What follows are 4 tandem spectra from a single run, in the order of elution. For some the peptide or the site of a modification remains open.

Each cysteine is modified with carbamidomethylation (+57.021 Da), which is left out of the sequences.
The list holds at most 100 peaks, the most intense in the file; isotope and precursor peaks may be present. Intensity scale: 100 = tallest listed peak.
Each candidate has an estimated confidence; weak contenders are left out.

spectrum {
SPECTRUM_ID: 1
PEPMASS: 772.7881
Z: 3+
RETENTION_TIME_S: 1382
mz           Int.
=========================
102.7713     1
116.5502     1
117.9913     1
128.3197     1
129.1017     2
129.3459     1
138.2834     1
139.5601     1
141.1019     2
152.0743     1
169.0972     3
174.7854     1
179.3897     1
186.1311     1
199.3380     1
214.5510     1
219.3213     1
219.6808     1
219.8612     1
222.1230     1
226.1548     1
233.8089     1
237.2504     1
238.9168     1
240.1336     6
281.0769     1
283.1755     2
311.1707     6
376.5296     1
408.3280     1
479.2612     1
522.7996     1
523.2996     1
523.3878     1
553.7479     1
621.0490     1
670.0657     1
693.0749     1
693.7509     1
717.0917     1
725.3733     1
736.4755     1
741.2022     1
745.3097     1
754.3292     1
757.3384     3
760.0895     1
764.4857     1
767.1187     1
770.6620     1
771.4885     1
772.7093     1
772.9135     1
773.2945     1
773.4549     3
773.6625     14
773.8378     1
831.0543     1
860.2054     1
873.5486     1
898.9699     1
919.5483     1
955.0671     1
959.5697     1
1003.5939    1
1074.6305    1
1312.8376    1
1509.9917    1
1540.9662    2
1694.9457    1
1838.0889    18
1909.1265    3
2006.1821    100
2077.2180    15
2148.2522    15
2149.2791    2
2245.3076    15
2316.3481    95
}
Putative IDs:
* APAAPAPAEKTPVKKKARKSAGAA	0.90
Calculated monoisotopic mass: 2315.3437 Da
Precursor error: -0.6 ppm
Share of listed intensity explained: 83%
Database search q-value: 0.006
Source protein: Histone H1.4 (H1-4, P10412)
Stretches of unproven order: P7-E9, K10-A24
Labelled peaks: 1540.9662 (y15) | 1838.0889 (y18) | 919.5483 (y18²⁺) | 1909.1265 (y19) | 955.0671 (y19²⁺) | 2006.1821 (y20) | 1003.5939 (y20²⁺) | 2077.2180 (y21) | 693.0749 (y21³⁺) | 2148.2522 (y22) | 1074.6305 (y22²⁺) | 2245.3076 (y23) | 169.0972 (b2) | 240.1336 (b3) | 311.1707 (b4) | 479.2612 (b6) | 222.1230 (b3-H2O) | 141.1019 (a2) | 283.1755 (a4) | 2316.3481 (p)

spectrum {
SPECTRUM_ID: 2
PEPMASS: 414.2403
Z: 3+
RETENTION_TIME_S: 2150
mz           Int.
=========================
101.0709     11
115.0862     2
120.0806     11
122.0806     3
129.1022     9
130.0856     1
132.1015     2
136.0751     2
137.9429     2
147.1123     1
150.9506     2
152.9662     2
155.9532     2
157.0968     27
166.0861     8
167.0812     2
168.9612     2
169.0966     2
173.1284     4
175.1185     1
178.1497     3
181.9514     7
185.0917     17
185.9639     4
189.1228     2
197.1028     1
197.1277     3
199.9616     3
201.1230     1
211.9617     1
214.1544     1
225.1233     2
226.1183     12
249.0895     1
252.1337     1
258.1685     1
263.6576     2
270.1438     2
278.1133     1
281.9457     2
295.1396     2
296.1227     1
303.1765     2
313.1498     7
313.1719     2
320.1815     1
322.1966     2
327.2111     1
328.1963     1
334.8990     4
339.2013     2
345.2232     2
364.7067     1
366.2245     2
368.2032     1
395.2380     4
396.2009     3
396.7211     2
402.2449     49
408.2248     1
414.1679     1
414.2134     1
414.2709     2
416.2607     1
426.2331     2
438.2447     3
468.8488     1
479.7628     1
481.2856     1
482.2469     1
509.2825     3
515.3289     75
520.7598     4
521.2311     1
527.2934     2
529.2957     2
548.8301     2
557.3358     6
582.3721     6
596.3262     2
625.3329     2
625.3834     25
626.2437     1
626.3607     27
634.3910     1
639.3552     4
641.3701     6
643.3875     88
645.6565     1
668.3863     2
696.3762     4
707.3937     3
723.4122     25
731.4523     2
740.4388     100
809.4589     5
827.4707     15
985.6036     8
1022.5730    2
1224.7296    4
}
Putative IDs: unassigned

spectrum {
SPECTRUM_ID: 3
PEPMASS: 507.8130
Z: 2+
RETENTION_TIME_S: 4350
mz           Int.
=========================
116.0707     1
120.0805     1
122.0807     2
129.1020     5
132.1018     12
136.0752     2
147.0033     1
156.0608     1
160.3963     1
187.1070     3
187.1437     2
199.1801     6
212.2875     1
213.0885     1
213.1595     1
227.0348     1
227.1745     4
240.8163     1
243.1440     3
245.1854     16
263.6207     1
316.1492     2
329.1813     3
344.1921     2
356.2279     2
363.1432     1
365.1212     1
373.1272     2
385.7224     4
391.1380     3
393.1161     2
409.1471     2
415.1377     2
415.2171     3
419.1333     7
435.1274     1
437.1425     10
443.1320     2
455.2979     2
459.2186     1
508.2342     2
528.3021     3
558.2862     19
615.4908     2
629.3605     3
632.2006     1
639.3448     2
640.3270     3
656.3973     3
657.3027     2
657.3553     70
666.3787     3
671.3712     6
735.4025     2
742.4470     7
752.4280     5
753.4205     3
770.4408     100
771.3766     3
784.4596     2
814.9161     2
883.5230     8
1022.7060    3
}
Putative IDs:
* NKTDVVLIL	0.95
Calculated monoisotopic mass: 1013.6121 Da
Precursor error: -0.6 ppm
Share of listed intensity explained: 73%
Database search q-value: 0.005
Source protein: Death-associated protein kinase 3 (DAPK3, O43293)
Stretches of unproven order: N1-K2
Labelled peaks: 132.1018 (y1) | 245.1854 (y2) | 243.1440 (b2) | 344.1921 (b3) | 459.2186 (b4) | 558.2862 (b5) | 657.3553 (b6) | 329.1813 (b6²⁺) | 770.4408 (b7) | 385.7224 (b7²⁺) | 883.5230 (b8) | 227.1745 (y2-H2O) | 639.3448 (b6-H2O) | 640.3270 (b6-NH3) | 752.4280 (b7-H2O) | 629.3605 (a6) | 742.4470 (a7) | 213.1595 (int VL) | 316.1492 (int TDV) | 415.2171 (int TDVV)

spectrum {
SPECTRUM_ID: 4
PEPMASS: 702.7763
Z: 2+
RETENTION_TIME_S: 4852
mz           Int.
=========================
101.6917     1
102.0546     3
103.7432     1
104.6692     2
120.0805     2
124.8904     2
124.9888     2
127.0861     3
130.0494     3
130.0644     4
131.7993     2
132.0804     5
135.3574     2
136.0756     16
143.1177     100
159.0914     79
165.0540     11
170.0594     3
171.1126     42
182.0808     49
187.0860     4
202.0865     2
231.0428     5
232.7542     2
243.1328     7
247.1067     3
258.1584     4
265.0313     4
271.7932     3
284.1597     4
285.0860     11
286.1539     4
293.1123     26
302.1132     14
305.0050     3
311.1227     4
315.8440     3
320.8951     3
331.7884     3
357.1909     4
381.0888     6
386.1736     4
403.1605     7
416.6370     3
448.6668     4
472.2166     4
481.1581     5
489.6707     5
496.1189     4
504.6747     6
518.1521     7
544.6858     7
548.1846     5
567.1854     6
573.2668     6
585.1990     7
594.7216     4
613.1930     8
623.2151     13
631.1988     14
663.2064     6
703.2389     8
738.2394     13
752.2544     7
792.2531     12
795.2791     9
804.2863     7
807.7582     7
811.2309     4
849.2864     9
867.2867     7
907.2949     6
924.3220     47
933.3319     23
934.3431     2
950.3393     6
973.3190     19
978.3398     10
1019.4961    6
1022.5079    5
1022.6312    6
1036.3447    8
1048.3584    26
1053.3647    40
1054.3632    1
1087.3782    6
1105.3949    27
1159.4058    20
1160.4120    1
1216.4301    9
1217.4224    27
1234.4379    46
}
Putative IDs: unassigned

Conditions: The sample analysed here came from Homo sapiens. Conditions of this sample: strain: Jurkat; material: cells; health: T-cell acute lymphoblastic leukemia; treatment: lysis with sodium deoxycholate; dose: 0.25% (w/v); extract: HLA class I immunoprecipitation (W6/32); fraction: pooled odd fractions. Peptides analyzed as is, no protease digest. Run on Orbitrap Fusion Lumos.